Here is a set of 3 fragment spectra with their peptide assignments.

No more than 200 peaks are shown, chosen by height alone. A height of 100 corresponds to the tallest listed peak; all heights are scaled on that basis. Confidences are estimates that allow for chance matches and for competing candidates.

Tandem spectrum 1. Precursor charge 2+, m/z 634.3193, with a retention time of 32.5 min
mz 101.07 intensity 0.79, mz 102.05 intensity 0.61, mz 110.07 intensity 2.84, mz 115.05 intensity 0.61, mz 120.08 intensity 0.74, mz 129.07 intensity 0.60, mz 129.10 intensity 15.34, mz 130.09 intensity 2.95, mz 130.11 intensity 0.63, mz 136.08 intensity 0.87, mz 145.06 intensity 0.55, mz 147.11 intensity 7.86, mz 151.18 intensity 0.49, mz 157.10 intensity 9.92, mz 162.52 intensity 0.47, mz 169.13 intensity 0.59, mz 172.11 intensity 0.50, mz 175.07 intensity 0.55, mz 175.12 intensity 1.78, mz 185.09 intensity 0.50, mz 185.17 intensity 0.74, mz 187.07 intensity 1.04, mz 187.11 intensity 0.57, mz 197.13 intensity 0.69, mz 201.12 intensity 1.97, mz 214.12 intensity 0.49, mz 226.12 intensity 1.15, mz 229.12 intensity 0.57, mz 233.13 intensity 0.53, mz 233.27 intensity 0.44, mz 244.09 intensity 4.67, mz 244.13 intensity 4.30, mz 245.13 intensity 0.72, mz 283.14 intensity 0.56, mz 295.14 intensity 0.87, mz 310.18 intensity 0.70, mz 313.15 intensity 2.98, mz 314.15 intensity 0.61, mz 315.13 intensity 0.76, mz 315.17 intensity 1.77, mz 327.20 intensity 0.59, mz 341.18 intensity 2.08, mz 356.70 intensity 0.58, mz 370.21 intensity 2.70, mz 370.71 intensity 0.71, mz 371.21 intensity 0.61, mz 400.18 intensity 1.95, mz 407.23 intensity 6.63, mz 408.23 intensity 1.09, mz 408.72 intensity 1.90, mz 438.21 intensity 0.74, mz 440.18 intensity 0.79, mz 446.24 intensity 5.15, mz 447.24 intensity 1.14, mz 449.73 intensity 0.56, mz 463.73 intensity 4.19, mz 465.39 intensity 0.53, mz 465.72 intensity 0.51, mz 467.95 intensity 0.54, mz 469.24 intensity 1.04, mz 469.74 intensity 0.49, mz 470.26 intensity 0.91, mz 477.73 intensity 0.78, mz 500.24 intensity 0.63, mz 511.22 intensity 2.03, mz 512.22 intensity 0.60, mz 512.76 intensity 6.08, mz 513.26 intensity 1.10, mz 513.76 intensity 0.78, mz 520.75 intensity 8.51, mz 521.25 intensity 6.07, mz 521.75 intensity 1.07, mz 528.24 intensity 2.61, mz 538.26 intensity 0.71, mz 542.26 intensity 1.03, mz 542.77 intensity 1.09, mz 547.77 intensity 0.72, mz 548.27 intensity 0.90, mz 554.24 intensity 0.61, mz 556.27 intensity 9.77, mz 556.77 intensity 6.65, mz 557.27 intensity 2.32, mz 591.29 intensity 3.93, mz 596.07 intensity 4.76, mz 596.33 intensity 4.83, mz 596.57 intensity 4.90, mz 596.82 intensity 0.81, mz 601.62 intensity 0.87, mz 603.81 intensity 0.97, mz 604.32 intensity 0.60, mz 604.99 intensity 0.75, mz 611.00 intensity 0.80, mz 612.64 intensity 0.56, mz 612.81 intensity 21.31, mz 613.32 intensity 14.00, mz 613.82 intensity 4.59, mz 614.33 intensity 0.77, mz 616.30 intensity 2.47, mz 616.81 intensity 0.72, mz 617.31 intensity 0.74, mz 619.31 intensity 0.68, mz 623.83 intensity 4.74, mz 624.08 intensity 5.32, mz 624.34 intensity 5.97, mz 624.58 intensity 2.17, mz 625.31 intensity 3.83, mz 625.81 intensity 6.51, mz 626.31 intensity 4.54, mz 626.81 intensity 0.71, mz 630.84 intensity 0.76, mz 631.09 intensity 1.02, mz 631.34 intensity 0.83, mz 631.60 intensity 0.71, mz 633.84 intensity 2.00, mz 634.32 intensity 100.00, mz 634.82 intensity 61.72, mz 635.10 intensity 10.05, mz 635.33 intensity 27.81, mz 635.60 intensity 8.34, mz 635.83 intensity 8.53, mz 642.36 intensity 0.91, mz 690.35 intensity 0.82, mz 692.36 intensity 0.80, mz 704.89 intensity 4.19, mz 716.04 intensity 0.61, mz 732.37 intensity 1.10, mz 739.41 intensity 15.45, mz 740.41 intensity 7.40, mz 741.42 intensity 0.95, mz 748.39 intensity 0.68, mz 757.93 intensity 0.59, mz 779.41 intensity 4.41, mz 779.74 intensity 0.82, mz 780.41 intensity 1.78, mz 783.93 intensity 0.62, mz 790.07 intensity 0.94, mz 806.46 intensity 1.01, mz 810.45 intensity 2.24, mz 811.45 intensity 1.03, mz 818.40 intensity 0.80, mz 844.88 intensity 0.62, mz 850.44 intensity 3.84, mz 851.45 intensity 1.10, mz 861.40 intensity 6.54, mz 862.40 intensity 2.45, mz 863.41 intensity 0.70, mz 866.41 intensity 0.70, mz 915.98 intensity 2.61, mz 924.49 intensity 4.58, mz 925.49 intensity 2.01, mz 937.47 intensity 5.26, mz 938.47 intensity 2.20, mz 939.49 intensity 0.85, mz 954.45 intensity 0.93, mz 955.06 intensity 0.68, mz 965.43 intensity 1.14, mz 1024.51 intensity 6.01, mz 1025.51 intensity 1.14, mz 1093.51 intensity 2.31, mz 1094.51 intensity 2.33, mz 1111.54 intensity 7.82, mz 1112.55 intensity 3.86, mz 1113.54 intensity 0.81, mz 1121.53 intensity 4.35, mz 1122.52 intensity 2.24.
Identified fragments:
- 147.11: y1 +K
- 310.18: y2 +Y
- 407.23: y3 +P
- 692.36: y5 +RE
- 779.41: y6 +S
- 850.44: y7 +A
- 937.47: y8 +S
- 469.24: y8^2+
- 1024.51: y9 +S
- 512.76: y9^2+
- 1111.54: y10 +S
- 556.27: y10^2+
- 157.10: b1 +(carb)-L
- 244.13: b2 +S
- 732.37: b7
- 861.40: b8 +E
- 1121.53: b10 +PY
- 130.09: y1-NH3
- 1093.51: y10-H2O
- 1094.51: y10-NH3
- 547.77: y10-NH3^2+
- 226.12: b2-H2O
- 313.15: b3-H2O
- 400.18: b4-H2O
- 129.10: a1
- 625.31: precursor-H2O^2+
- 625.81: precursor-NH3^2+
- 634.32: precursor^2+
- 175.07: internal SS
- 102.05: E immonium
- 136.08: Y immonium
- 130.11: a1 isotope
- 245.13: b2 isotope
- 314.15: b3-H2O isotope
- 408.23: y3 isotope
- 469.74: y8^2+ isotope
- 513.26: y9^2+ isotope
- 513.76: y9^2+ 2nd isotope
- 548.27: y10-NH3^2+ isotope
- 556.77: y10^2+ isotope
- 557.27: y10^2+ 2nd isotope
- 626.31: precursor-NH3^2+ isotope
- 626.81: precursor-NH3^2+ 2nd isotope
- 634.82: precursor^2+ isotope
- 635.33: precursor^2+ 2nd isotope
- 635.83: precursor^2+ 3rd isotope
- 851.45: y7 isotope
- 862.40: b8 isotope
- 863.41: b8 2nd isotope
- 938.47: y8 isotope
- 1025.51: y9 isotope
Likeliest peptide: (carb)-LSSSASREPYK
Estimated confidence: very high
Could also be: n/a
Calculated monoisotopic mass: 1266.6204 Da; Mass error: +2.9 ppm; Organism: Homo sapiens; Order not shown by the fragments: none

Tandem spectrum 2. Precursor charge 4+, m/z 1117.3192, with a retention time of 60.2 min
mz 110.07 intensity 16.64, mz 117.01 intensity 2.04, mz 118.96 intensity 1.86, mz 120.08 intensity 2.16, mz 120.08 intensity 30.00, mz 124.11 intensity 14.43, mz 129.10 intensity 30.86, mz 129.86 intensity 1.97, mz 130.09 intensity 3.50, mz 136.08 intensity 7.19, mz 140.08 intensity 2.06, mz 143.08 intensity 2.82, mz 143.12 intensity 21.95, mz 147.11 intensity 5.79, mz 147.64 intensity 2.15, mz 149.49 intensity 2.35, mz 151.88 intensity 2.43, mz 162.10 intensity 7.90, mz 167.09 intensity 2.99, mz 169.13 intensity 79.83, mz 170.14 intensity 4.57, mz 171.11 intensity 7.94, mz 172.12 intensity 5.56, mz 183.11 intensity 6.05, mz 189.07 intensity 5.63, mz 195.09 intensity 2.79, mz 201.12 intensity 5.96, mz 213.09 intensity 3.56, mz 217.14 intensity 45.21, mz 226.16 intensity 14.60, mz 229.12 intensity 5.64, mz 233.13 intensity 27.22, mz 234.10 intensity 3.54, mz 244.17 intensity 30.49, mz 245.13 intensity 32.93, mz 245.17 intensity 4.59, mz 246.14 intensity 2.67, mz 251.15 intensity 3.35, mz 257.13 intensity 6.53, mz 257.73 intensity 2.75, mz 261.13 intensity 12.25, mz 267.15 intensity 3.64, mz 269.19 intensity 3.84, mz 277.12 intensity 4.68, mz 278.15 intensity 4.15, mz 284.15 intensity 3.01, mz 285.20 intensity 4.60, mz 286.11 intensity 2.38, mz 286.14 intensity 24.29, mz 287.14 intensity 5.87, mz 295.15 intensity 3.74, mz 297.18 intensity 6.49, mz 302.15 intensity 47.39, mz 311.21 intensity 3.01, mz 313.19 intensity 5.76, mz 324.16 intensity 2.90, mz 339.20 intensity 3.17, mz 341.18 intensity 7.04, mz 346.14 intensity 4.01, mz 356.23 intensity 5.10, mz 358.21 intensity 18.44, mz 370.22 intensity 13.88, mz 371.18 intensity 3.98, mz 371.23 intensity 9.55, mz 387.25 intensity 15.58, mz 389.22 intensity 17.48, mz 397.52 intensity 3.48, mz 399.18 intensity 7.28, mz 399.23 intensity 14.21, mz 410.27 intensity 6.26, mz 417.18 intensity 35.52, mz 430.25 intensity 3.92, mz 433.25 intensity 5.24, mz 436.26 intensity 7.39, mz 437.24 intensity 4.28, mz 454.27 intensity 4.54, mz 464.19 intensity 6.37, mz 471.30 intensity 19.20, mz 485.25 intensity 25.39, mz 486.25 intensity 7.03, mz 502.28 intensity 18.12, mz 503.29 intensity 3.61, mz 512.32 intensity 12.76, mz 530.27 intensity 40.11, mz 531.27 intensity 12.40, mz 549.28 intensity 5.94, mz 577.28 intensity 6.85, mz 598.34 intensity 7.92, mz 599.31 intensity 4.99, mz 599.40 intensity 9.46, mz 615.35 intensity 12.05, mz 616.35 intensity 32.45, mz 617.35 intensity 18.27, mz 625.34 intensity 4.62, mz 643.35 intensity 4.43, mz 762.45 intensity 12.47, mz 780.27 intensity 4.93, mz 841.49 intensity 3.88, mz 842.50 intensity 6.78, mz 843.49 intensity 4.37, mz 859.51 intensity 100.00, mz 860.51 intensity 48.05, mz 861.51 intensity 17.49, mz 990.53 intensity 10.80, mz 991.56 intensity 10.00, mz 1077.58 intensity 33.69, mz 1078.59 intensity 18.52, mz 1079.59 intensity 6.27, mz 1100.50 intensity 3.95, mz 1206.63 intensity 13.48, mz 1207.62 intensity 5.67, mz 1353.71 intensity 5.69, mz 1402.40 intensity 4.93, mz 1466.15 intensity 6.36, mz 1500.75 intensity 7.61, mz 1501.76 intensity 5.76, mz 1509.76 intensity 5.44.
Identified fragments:
- 147.11: y1 +K
- 244.17: y2 +P
- 358.21: y3 +N
- 471.30: y4 +L
- 762.45: y6 +YK
- 859.51: y7 +P
- 430.25: y7^2+
- 990.53: y8 +M
- 1077.58: y9 +S
- 1206.63: y10 +E
- 1353.71: y11 +F
- 1500.75: y12 +F
- 245.13: b2 +IM
- 302.15: b3 +G
- 530.27: b5 +LD
- 643.35: b6 +L
- 129.10: y1-H2O
- 130.09: y1-NH3
- 226.16: y2-H2O
- 341.18: y3-NH3
- 454.27: y4-NH3
- 842.50: y7-NH3
- 284.15: b3-H2O
- 625.34: b6-H2O
- 217.14: a2
- 615.35: a6
- 143.12: internal GL-CO
- 167.09: internal GH-CO
- 171.11: internal GL
- 183.11: internal IS-H2O
- 189.07: internal MG
- 195.09: internal GH
- 201.12: internal IS
- 213.09: internal PD
- 229.12: internal LD
- 233.13: internal PY-CO
- 251.15: internal HL
- 261.13: internal PY
- 277.12: internal FE
- 285.20: internal KR
- 286.14: internal GLD
- 356.23: internal KLN
- 389.22: internal PYK
- 399.23: internal GLDL
- 417.18: internal MGLD
- 464.19: internal PDGGH
- 577.28: internal PDGGHL
- 616.35: internal PYKLN
- 110.07: H immonium
- 120.08: F immonium
- 136.08: Y immonium
- 245.17: y2 isotope
- 287.14: internal GLD isotope
- 531.27: b5 isotope
- 617.35: internal PYKLN isotope
- 843.49: y7-NH3 isotope
- 860.51: y7 isotope
- 861.51: y7 2nd isotope
- 1501.76: y12 isotope
Likeliest peptide: IMGLDLPDGGHLTHGYMSDVKRISATSIFFESMPYKLNPK
Estimated confidence: high
Could also be: n/a
Calculated monoisotopic mass: 4465.2273 Da; Mass error: +4.6 ppm; Organism: Homo sapiens; Order not shown by the fragments: I1-M2, L4-D5, P7-I28, Y35-K36

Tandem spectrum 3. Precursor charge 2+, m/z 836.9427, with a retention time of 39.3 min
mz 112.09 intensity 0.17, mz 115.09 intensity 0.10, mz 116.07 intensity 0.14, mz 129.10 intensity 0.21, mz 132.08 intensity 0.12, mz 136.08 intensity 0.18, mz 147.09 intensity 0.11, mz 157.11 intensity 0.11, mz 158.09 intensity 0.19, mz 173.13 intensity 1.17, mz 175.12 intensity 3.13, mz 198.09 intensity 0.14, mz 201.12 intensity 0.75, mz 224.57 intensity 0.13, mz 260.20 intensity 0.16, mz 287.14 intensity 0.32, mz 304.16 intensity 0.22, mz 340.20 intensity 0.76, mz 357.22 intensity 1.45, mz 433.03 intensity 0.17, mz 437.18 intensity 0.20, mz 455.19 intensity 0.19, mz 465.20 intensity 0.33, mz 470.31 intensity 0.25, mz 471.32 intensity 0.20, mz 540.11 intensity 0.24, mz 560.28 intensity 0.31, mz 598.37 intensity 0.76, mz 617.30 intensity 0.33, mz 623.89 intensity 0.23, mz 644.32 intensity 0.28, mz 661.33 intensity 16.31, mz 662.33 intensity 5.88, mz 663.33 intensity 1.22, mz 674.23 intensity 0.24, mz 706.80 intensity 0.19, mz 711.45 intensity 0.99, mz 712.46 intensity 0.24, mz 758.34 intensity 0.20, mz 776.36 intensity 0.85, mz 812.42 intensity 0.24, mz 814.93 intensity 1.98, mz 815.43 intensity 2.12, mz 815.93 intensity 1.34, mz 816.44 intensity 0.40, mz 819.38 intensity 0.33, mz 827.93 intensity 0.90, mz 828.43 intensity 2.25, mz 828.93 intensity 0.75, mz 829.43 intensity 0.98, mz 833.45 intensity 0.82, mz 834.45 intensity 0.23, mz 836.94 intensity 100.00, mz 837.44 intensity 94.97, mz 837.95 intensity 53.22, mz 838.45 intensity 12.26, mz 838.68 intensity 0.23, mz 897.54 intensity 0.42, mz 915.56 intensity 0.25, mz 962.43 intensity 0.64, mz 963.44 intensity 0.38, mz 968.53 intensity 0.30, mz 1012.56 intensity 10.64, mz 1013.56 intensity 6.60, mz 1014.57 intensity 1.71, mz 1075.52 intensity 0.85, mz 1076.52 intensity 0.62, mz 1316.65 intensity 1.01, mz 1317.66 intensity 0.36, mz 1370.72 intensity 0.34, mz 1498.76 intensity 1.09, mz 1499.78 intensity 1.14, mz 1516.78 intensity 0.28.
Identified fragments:
- 175.12: y1 +R
- 304.16: y2 +E
- 560.28: y5 +AGQ
- 661.33: y6 +T
- 776.36: y7 +D
- 962.43: y8 +W
- 1075.52: y9 +L
- 1316.65: y11 +LQ
- 201.12: b2 +TV
- 357.22: b3 +R
- 470.31: b4 +L
- 598.37: b5 +Q
- 711.45: b6 +L
- 897.54: b7 +W
- 1012.56: b8 +D
- 1498.76: b13
- 157.11: y1-H2O
- 158.09: y1-NH3
- 287.14: y2-NH3
- 758.34: y7-H2O
- 340.20: b3-NH3
- 173.13: a2
- 827.93: precursor-H2O^2+
- 828.43: precursor-NH3^2+
- 836.94: precursor^2+
- 112.09: R-NH3 immonium
- 662.33: y6 isotope
- 663.33: y6 2nd isotope
- 712.46: b6 isotope
- 828.93: precursor-NH3^2+ isotope
- 829.43: precursor-NH3^2+ 2nd isotope
- 837.44: precursor^2+ isotope
- 837.95: precursor^2+ 2nd isotope
- 838.45: precursor^2+ 3rd isotope
- 1013.56: b8 isotope
- 1014.57: b8 2nd isotope
- 1076.52: y9 isotope
Likeliest peptide: TVRLQLWDTAGQER
Estimated confidence: very high
Could also be: n/a
Calculated monoisotopic mass: 1671.8693 Da; Mass error: +0.9 ppm; Order not shown by the fragments: T1-V2, A10-Q12

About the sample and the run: The sample was sourced from Homo sapiens. The protease here was trypsin. The experiment used HCD for fragmentation.